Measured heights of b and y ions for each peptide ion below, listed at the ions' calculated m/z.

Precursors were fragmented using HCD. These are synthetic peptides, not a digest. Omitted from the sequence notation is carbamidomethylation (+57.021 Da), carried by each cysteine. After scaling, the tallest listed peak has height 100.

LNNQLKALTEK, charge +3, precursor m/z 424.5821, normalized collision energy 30
561.324(100) <y5>
377.203(65) <y3>
490.287(42) <y4>
147.113(35) <y1>
228.134(27) <b2>
276.155(20) <y2>
522.806(14) <y9^2>
579.828(9) <y10^2>
345.213(7) <y6^2>
689.419(7) <y6>
563.317(5) <b10^2>
782.452(4) <b7>
465.785(3) <y8^2>
802.503(3) <y7>
342.177(2) <b3>
711.415(2) <b6>
245.647(1) <y4^2>

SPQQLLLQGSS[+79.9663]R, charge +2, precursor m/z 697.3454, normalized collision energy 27
727.313(100) <y6>
840.398(100) <y7>
554.293(84) <b5>
441.209(68) <b4>
667.377(64) <b6>
953.482(62) <y8>
486.171(54) <y4>
653.829(37) <y11^2>
780.461(34) <b7>
908.520(27) <b8>
185.092(26) <b2>
175.119(21) <y1>
313.151(21) <b3>
614.229(14) <y5>
965.541(14) <b9>
1081.540(14) <y9>
1209.599(7) <y10>
342.117(5) <y2>
429.149(4) <y3>

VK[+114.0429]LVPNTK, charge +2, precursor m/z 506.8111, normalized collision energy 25
671.409(100) <y6>
459.256(84) <y4>
457.277(39) <y7^2>
554.366(32) <b4>
342.214(26) <b2>
558.325(26) <y5>
455.298(20) <b3>
913.547(7) <y7>
147.113(5) <y1>
248.160(5) <y2>
866.509(5) <b7>
765.462(4) <b6>
362.203(2) <y3>

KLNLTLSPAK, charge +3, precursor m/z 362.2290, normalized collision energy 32
315.203(100) <y3>
147.113(59) <y1>
402.235(55) <y4>
218.150(35) <y2>
356.229(30) <b3>
469.313(23) <b4>
515.319(23) <y5>
158.105(10) <y3^2>
570.361(9) <b5>
616.366(6) <y6>
242.186(5) <b2>
201.621(3) <y4^2>
683.445(3) <b6>
285.684(2) <b5^2>

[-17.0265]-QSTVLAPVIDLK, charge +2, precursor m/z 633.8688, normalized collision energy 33
684.429(100) <y6>
399.187(97) <b4>
755.466(79) <y7>
868.550(56) <y8>
512.271(27) <b5>
375.224(17) <y3>
488.308(15) <y4>
260.197(13) <y2>
300.119(9) <b3>
342.718(7) <y6^2>
147.113(5) <y1>
583.309(5) <b6>
587.376(3) <y5>
967.619(2) <y9>

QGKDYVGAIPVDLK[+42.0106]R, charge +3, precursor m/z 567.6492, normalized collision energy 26
769.457(100) <y6>
385.232(69) <y6^2>
819.400(33) <b8>
410.203(16) <b8^2>
573.336(14) <y4>
932.484(12) <b9>
672.404(8) <y5>
441.774(3) <y7^2>
458.309(3) <y3>
466.745(3) <b9^2>
691.341(2) <b6>
748.362(2) <b7>
882.541(2) <y7>
175.119(1) <y1>
345.224(1) <y2>
374.685(1) <b7^2>

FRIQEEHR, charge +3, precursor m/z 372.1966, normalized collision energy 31
304.177(100) <b2>
312.178(98) <y2>
175.119(85) <y1>
441.220(53) <y3>
570.263(41) <y4>
545.319(40) <b4>
417.261(34) <b3>
156.593(26) <y2^2>
484.257(20) <y7^2>
674.362(20) <b5>
698.322(6) <y5>
273.163(5) <b4^2>
803.405(5) <b6>
152.592(4) <b2^2>
811.406(1) <y6>

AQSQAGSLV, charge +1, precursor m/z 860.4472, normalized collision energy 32
200.103(100) <b2>
287.135(79) <b3>
415.194(42) <b4>
486.231(40) <b5>
743.368(14) <b8>
446.261(12) <y5>
231.170(11) <y2>
630.284(11) <b7>
543.252(8) <b6>

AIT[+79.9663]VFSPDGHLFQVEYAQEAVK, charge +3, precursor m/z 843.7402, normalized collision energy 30
1033.005(100) <y18^2>
959.471(70) <y17^2>
915.955(68) <y16^2>
366.142(30) <b3>
937.463(25) <y8>
808.420(19) <y7>
1311.658(19) <y11>
1036.531(18) <y9>
185.128(17) <b2>
1082.539(17) <y19^2>
809.915(13) <y14^2>
1164.589(13) <y10>
645.357(11) <y6>
147.113(8) <y1>
317.218(8) <y3>
465.211(8) <b4>
1424.742(8) <y12>
574.320(7) <y5>
246.181(5) <y2>
446.261(5) <y4>
781.404(5) <y13^2>
867.428(4) <y15^2>
612.279(2) <b5>
656.333(2) <y11^2>
796.364(2) <b7>

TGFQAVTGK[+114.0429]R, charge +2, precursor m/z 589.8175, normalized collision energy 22
575.326(100) <y4>
745.432(81) <y6>
674.394(74) <y5>
510.783(40) <y8^2>
505.241(36) <b5>
604.309(33) <b6>
474.278(31) <y3>
434.203(30) <b4>
873.490(29) <y7>
437.249(20) <y7^2>
306.145(18) <b3>
705.357(13) <b7>
175.119(12) <y1>
1004.516(12) <b9>
539.294(10) <y9^2>
417.257(5) <y2>